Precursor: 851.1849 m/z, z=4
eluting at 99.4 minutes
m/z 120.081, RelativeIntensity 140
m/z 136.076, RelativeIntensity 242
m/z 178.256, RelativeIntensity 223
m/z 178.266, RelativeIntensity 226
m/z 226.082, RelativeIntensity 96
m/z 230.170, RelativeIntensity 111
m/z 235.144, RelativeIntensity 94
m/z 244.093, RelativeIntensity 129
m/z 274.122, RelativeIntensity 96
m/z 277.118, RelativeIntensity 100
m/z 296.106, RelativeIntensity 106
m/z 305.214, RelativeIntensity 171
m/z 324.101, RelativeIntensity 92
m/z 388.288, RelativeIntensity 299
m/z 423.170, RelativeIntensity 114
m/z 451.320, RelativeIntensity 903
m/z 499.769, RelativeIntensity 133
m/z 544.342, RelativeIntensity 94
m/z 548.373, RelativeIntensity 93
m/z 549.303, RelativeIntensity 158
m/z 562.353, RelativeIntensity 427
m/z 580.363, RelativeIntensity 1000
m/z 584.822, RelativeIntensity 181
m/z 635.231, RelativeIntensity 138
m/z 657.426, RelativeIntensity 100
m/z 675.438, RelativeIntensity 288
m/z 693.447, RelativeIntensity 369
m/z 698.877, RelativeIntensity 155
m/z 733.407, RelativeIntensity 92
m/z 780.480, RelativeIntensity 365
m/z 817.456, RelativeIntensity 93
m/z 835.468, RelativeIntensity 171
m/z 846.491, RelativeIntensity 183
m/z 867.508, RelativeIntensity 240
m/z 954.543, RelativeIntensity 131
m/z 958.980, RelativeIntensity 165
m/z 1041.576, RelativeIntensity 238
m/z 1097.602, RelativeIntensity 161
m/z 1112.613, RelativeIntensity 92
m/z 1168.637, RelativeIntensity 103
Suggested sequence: EK[TMTpro]LC[Carbamidomethyl]YVALDFENEMATAASSSSLEK[TMTpro]
Match confidence: 0.99
Molecular formula: C135[13C]14H239N31[15N]4O50S2
Calculated monoisotopic mass: 3400.7028 Da
Explained intensity: 80%
Order taken from the database: E1-K2, L8-D9, F10-A17
Peak assignments: 120.081 [F immonium], 136.076 [Y immonium], 226.082 [EN-H2O internal], 244.093 [EN internal], 274.122 [LC[Carbamidomethyl] internal], 277.118 [FE internal], 296.106 [C[Carbamidomethyl]Y-CO internal], 305.214 [cleaved tag], 324.101 [C[Carbamidomethyl]Y internal], 423.170 [C[Carbamidomethyl]YV internal], 451.320 [y1], 499.769 [b5^2], 544.342 [b2-H2O], 549.303 [b6^2], 562.353 [b2], 580.363 [y2], 584.822 [b7^2], 657.426 [b3-H2O], 675.438 [b3], 693.447 [y3], 698.877 [b9^2], 780.480 [y4], 817.456 [b4-H2O], 835.468 [b4], 867.508 [y5], 954.543 [y6], 1041.576 [y7], 1097.602 [b6], 1112.613 [y8], 1168.637 [b7]

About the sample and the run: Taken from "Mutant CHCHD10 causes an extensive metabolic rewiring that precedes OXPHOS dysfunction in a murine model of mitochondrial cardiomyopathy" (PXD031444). This sample is of Mus musculus origin. The sample: material: heart. Digest: trypsin. Measured on Orbitrap Fusion Lumos (HCD).